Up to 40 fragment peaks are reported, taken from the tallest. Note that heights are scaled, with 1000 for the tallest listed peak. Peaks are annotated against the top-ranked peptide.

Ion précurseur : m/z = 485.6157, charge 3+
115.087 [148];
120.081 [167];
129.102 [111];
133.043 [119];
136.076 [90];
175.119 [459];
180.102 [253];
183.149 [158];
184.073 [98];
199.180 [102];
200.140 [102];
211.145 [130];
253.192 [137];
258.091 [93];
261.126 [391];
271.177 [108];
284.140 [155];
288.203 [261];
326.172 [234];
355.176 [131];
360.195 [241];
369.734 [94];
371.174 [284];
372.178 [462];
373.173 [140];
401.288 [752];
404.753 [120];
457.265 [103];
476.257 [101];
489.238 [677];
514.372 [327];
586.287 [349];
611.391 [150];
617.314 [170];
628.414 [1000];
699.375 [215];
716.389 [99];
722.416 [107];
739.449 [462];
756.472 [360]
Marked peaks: [(175.119, "y1"), (288.203, "y2"), (401.288, "y3"), (514.372, "y4"), (628.414, "y5"), (756.472, "y6"), (261.126, "b2"), (360.195, "b3"), (489.238, "b4"), (586.287, "b5"), (699.375, "b6"), (271.177, "y2-17"), (611.391, "y5-17"), (739.449, "y6-17"), (183.149, "int(PL-28)"), (211.145, "int(PL)"), (326.172, "int(VEP)")]
Best hit: LM(+15.99)VEPLQNILIR (99%)
Elemental formula: C65H115N17O18S; Monoisotopic mass: 1453.8327 Da; Share of listed intensity explained: 65%; Bond coverage: 10 of 11; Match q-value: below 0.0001; Protein match: Cullin-2 (Cul2, Q9D4H8); Residues: 150-161; Protein's organism: Mus musculus; Stretches of unproven order: L1-M2

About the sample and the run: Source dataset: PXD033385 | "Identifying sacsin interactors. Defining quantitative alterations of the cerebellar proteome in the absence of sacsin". Organisms in this study: Homo sapiens and Mus musculus. Recorded for this sample: strain: C57BL/6; material: cerebellum; genotype: Sacs knockout; extract: whole tissue lysate (8 M urea); method: Orbitrap Exploris 480. The proteins were cleaved with trypsin. MS/MS fragmentation: HCD.